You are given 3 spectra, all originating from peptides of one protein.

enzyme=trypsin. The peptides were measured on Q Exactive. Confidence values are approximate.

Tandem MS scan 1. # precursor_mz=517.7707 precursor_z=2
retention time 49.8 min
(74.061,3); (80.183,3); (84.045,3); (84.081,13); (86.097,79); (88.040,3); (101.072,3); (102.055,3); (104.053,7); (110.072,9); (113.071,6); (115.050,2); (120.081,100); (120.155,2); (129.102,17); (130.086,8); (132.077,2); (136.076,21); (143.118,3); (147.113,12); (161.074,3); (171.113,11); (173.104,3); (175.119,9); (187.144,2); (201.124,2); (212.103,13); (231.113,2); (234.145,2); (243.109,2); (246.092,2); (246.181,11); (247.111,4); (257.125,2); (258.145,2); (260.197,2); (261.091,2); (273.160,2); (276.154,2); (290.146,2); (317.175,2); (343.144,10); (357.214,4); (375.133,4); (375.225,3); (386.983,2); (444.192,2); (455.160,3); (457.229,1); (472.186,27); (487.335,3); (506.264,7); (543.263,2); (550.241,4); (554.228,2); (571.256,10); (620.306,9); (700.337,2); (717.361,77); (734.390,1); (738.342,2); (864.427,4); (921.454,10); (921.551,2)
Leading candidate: LGFPNMEVK 0.99
Fragment matches:
(74.061,3) <?>; (80.183,3) <?>; (84.045,3) <imm(E-H2O)>; (84.081,13) <imm(K-NH3)>; (86.097,79) <imm(L/I)>; (88.040,3) <?>; (101.072,3) <?>; (102.055,3) <imm(E)>; (104.053,7) <imm(M)>; (110.072,9) <?>; (113.071,6) <?>; (115.050,2) <?>; (120.081,100) <imm(F)>; (120.155,2) <?>; (129.102,17) <y1-H2O>; (130.086,8) <y1-NH3>; (132.077,2) <?>; (136.076,21) <?>; (143.118,3) <a2>; (147.113,12) <y1>; (161.074,3) <?>; (171.113,11) <b2>; (173.104,3) <?>; (175.119,9) <?>; (187.144,2) <?>; (201.124,2) <?>; (212.103,13) <int(PN)>; (231.113,2) <?>; (234.145,2) <?>; (243.109,2) <?>; (246.092,2) <int(NM)>; (246.181,11) <y2>; (247.111,4) <?>; (257.125,2) <?>; (258.145,2) <?>; (260.197,2) <?>; (261.091,2) <int(ME)>; (273.160,2) <?>; (276.154,2) <?>; (290.146,2) <?>; (317.175,2) <?>; (343.144,10) <int(PNM)>; (357.214,4) <y3-H2O>; (375.133,4) <int(NME)>; (375.225,3) <y3>; (386.983,2) <?>; (444.192,2) <?>; (455.160,3) <?>; (457.229,1) <?>; (472.186,27) <int(PNME)>; (487.335,3) <?>; (506.264,7) <y4>; (543.263,2) <?>; (550.241,4) <?>; (554.228,2) <?>; (571.256,10) <int(PNMEV)>; (620.306,9) <y5>; (700.337,2) <y6-NH3>; (717.361,77) <y6>; (734.390,1) <?>; (738.342,2) <?>; (864.427,4) <y7>; (921.454,10) <y8>; (921.551,2) <?>

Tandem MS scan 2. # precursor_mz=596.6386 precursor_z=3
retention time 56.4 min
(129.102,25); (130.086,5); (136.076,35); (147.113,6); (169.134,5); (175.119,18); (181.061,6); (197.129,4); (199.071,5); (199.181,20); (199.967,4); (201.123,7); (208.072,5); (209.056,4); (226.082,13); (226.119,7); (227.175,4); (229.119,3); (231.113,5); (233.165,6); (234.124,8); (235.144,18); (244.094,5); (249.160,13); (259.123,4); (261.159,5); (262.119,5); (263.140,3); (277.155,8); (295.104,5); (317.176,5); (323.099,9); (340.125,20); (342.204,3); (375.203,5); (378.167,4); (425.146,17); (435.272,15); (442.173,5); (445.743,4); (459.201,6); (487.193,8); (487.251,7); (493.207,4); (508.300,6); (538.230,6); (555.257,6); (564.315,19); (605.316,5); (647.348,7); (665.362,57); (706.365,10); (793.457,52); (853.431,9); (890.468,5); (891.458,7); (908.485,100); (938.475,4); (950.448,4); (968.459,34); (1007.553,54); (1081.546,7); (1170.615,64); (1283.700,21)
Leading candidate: ENNFLYVDKTEFLR 0.99
Fragment matches:
(129.102,25) <?>; (130.086,5) <?>; (136.076,35) <imm(Y)>; (147.113,6) <?>; (169.134,5) <?>; (175.119,18) <y1>; (181.061,6) <?>; (197.129,4) <?>; (199.071,5) <?>; (199.181,20) <?>; (199.967,4) <?>; (201.123,7) <?>; (208.072,5) <?>; (209.056,4) <?>; (226.082,13) <b2-H2O>; (226.119,7) <?>; (227.175,4) <?>; (229.119,3) <?>; (231.113,5) <?>; (233.165,6) <int(FL-CO)>; (234.124,8) <int(NF-CO)>; (235.144,18) <int(YV-CO)>; (244.094,5) <b2>; (249.160,13) <int(LY-CO)>; (259.123,4) <?>; (261.159,5) <int(FL)>; (262.119,5) <int(NF)>; (263.140,3) <int(YV)>; (277.155,8) <int(LY)>; (295.104,5) <?>; (317.176,5) <?>; (323.099,9) <?>; (340.125,20) <b3-H2O>; (342.204,3) <?>; (375.203,5) <int(NFL)>; (378.167,4) <int(YVD)>; (425.146,17) <?>; (435.272,15) <y3>; (442.173,5) <?>; (445.743,4) <y7-H2O++>; (459.201,6) <?>; (487.193,8) <b4-H2O>; (487.251,7) <?>; (493.207,4) <?>; (508.300,6) <?>; (538.230,6) <?>; (555.257,6) <?>; (564.315,19) <y4>; (605.316,5) <?>; (647.348,7) <y5-H2O>; (665.362,57) <y5>; (706.365,10) <?>; (793.457,52) <y6>; (853.431,9) <?>; (890.468,5) <y7-H2O>; (891.458,7) <y7-NH3>; (908.485,100) <y7>; (938.475,4) <?>; (950.448,4) <?>; (968.459,34) <?>; (1007.553,54) <y8>; (1081.546,7) <?>; (1170.615,64) <y9>; (1283.700,21) <y10>

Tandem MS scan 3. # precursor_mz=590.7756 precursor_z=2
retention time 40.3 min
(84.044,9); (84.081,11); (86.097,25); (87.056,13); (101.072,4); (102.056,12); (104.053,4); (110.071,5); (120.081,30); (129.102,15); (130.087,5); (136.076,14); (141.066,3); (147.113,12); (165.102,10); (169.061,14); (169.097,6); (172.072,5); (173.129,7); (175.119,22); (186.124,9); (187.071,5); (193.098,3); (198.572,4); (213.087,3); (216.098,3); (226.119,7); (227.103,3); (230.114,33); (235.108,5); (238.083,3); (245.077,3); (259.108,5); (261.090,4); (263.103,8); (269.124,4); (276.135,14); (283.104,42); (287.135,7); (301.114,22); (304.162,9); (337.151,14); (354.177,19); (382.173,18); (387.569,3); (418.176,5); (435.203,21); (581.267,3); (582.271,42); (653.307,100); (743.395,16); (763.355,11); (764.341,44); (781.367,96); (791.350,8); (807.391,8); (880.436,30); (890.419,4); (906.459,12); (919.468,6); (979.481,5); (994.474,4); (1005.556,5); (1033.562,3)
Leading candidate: EGNVQAFMER 0.99
Fragment matches:
(84.044,9) <imm(E-H2O)>; (84.081,11) <?>; (86.097,25) <?>; (87.056,13) <imm(N)>; (101.072,4) <imm(Q)>; (102.056,12) <a1>; (104.053,4) <imm(M)>; (110.071,5) <?>; (120.081,30) <imm(F)>; (129.102,15) <?>; (130.087,5) <?>; (136.076,14) <?>; (141.066,3) <?>; (147.113,12) <?>; (165.102,10) <?>; (169.061,14) <b2-H2O>; (169.097,6) <?>; (172.072,5) <int(GN)>; (173.129,7) <?>; (175.119,22) <y1>; (186.124,9) <?>; (187.071,5) <b2>; (193.098,3) <?>; (198.572,4) <?>; (213.087,3) <?>; (216.098,3) <?>; (226.119,7) <?>; (227.103,3) <?>; (230.114,33) <?>; (235.108,5) <?>; (238.083,3) <?>; (245.077,3) <?>; (259.108,5) <?>; (261.090,4) <int(ME)>; (263.103,8) <?>; (269.124,4) <?>; (276.135,14) <?>; (283.104,42) <b3-H2O>; (287.135,7) <y2-NH3>; (301.114,22) <b3>; (304.162,9) <y2>; (337.151,14) <?>; (354.177,19) <?>; (382.173,18) <b4-H2O>; (387.569,3) <?>; (418.176,5) <y3-NH3>; (435.203,21) <y3>; (581.267,3) <b6-H2O>; (582.271,42) <y4>; (653.307,100) <y5>; (743.395,16) <?>; (763.355,11) <y6-H2O>; (764.341,44) <y6-NH3>; (781.367,96) <y6>; (791.350,8) <?>; (807.391,8) <?>; (880.436,30) <y7>; (890.419,4) <?>; (906.459,12) <?>; (919.468,6) <?>; (979.481,5) <?>; (994.474,4) <y8>; (1005.556,5) <?>; (1033.562,3) <?>

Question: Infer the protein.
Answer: AAA-ATPase-like domain-containing protein (TPHV1_40173, A0A0B7H0A8, Treponema phagedenis).

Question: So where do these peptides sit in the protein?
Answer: ENNFLYVDKTEFLR (48-61), LGFPNMEVK (393-401), EGNVQAFMER (433-442).

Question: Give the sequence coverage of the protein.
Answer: The peptides include 33 of the 564 residues of the protein (6%).